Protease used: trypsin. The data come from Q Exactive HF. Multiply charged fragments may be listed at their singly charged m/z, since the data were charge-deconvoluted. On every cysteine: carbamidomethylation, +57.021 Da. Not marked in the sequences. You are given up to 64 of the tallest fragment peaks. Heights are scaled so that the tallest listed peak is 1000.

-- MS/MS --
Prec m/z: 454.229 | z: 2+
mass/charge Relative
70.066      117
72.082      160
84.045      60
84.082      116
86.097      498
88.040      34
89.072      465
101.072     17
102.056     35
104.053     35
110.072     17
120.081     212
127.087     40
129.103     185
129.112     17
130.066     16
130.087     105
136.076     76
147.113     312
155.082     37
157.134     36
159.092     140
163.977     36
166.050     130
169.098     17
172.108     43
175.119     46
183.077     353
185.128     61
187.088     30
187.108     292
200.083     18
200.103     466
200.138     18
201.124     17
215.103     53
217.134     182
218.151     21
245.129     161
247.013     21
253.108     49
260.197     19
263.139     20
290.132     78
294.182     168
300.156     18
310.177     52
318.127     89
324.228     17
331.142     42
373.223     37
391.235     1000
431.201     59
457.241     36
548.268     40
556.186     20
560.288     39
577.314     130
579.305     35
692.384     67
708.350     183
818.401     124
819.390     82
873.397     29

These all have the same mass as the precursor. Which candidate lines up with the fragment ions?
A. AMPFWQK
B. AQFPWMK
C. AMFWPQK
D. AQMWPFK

Chosen: D (AQMWPFK). Compare the matched b and y ions: 1 for A, 3 for B, 1 for C and 7 for D.

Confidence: secure, 99%
Ions assigned: P immonium = 70.066 | Q-NH3 immonium = 84.045 | K-NH3 immonium = 84.082 | Q immonium = 101.072 | M immonium = 104.053 | F immonium = 120.081 | y1-H2O = 129.103 | y1-NH3 = 130.087 | y1 = 147.113 | W immonium = 159.092 | a2 = 172.108 | b2-NH3 = 183.077 | b2 = 200.103 | PF-CO internal = 217.134 | PF internal = 245.129 | MW-CO internal = 290.132 | y2 = 294.182 | MW internal = 318.127 | b3 = 331.142 | y3-H2O = 373.223 | y3 = 391.235 | y4-NH3 = 560.288 | y4 = 577.314 | y5 = 708.350 | y6-NH3 = 819.390